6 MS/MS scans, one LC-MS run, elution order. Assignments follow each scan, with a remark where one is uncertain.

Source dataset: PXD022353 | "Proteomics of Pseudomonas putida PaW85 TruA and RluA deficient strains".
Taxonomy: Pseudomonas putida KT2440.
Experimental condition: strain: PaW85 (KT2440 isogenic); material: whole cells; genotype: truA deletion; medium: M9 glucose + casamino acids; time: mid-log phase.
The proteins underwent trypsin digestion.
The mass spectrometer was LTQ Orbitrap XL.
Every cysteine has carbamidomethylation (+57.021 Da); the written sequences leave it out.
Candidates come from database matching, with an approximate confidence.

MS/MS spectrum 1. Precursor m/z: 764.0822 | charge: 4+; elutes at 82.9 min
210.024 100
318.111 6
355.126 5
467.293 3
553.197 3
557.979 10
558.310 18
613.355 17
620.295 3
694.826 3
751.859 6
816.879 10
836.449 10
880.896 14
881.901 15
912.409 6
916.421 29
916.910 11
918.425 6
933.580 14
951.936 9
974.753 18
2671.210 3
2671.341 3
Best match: MGEAQDKM(ox)NEAAEENAEAAKDQAEAEQK via the M+1 peak - leaning
Identified fragments: 318.111 b3 | 751.859 y14^2 | 880.896 y16^2 | 912.409 y25^3 | 916.421 y17^2 | 918.425 y8 | 951.936 y18^2 | 2671.210 y25-CH4SO

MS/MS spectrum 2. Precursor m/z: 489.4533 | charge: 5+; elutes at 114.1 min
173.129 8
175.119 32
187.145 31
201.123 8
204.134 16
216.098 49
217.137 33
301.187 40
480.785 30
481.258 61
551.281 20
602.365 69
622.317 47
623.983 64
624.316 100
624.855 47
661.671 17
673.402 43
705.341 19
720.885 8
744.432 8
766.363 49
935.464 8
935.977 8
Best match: ISQMISEEHGKTLEDAAGELKR via the M+1 peak - leaning; or ISQMISEEHGKTIEDAAGELKR via the M+1 peak - doubtful
The sequence fits with Ile and with Leu.
Identified fragments, taking the likeliest candidate: 173.129 a2 | 175.119 y1 | 201.123 b2 | 301.187 a3 | 602.365 y5 | 623.983 y17^3 | 624.316 y17^3 13C | 661.671 y18^3 | 673.402 y6 | 744.432 y7 | 935.464 y17^2

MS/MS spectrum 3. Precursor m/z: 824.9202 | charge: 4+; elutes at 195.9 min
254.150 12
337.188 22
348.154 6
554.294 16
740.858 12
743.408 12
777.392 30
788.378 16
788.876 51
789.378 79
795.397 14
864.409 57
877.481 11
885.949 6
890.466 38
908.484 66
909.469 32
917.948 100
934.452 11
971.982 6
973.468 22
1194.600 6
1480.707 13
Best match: SLHDLQTLPGVTAQPDAATAQFVFNHTM(ox)LR via the M+1 peak - tentative
Identified fragments: 254.150 internal-PGV | 554.294 internal-PGVTAQ | 740.858 y12^2 | 777.392 b7-H2O | 795.397 b7 | 885.949 y16-CH4SO^2 | 890.466 b8-H2O | 908.484 b8 | 917.948 y16^2 | 934.452 y7 | 973.468 y17-NH3^2 | 1194.600 y22^2 | 1480.707 y12

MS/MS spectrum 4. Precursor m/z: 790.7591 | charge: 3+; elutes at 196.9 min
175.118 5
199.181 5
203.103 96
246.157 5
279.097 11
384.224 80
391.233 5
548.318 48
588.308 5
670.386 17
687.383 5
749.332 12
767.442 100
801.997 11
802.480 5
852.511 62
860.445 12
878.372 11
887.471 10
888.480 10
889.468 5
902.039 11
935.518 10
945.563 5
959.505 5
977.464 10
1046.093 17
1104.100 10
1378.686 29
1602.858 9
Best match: YDSN(deam)SVTGLRVPSLLPPDIVAR - tentative; or YDSNSVTGLRVPSLLPPDIVAR via the M+1 peak - tentative
The extra dalton could be deamidation or an isotope peak.
Identified fragments, taking the likeliest candidate: 175.118 y1 | 246.157 y2 | 279.097 b2 | 384.224 y7^2 | 670.386 y6 | 767.442 y7 | 801.997 y15^2 | 852.511 y16^2 | 902.039 y17^2 | 945.563 y18^2 | 1104.100 y21^2

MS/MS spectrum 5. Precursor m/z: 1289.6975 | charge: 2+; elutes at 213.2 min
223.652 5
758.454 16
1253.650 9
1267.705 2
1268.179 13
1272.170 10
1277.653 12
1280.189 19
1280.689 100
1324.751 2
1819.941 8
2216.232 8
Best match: HRYEVNNNLLPQLIDAGLVVSGR via the M+1 peak - tentative; or HRYEVNNNLLPQLVEAGLVVSGR via the M+1 peak - doubtful
More than one peptide fits the precursor and some of the fragments.
Identified fragments, taking the likeliest candidate: 758.454 y8 | 1253.650 b10 | 1280.189 precursor-H2O^2 | 1280.689 precursor-NH3^2 | 1324.751 y13 | 1819.941 b15

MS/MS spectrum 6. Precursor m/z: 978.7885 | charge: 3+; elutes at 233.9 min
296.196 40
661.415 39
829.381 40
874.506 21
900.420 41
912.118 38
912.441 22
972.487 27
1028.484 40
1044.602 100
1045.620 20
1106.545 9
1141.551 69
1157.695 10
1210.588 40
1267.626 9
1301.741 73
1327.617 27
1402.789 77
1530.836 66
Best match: LSADDSNLQADYELAGELQAFQSEYR via the M+1 peak - tentative
Identified fragments: 829.381 y6 | 900.420 y7 | 1028.484 y8 | 1141.551 y9 | 1327.617 y11